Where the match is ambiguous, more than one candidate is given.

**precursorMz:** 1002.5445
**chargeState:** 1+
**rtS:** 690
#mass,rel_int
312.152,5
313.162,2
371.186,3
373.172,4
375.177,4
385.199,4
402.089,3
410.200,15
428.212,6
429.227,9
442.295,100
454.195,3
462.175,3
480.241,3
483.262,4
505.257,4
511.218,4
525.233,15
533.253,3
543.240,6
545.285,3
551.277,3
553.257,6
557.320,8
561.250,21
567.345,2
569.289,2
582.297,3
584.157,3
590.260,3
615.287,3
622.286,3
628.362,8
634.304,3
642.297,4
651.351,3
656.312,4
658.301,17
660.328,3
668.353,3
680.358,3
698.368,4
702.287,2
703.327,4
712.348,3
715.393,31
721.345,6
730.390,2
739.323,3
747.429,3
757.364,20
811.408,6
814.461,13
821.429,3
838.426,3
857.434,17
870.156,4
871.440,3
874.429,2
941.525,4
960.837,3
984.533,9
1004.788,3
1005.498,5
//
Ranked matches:
- STVSADPVVK [99%]
PTMs: none
Elemental formula: C43H75N11O16
Theoretical neutral mass: 1001.5393 Da
Precursor mass error: -2.1 ppm
Backbone bonds with an ion: 7 of 9
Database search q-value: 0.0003
Protein match: WASH complex subunit 4 (WASHC4, Q2M389)
Location: 1164-1173
Protein's organism: Homo sapiens
Observed mass: 1001.537 Da
Order not fixed by the main ion series: S1-T2, V9-K10
Peak annotations:
| m/z | ion |
|---|---|
| 312.15 | int. DPV |
| 373.17 | int. VSAD |
| 375.18 | b4 |
| 428.21 | b5-18 |
| 442.30 | y4 |
| 533.25 | a6 |
| 543.24 | b6-18 |
| 557.32 | y5 |
| 561.25 | b6 |
| 628.36 | y6 |
| 658.30 | b7 |
| 698.37 | y7-17 |
| 715.39 | y7 |
| 757.36 | b8 |
| 814.46 | y8 |
| 838.43 | b9-18 |
| 984.53 | p-18 |

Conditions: The sample was taken from Homo sapiens. Experimental condition: material: pleural effusion cells; clinical group: epithelioid malignant pleural mesothelioma; extract: HLA class I peptides (W6/32 immunoprecipitation). Digestion: none; peptides measured without protease treatment. The peptides were measured on Bruker Daltonics timsTOF series.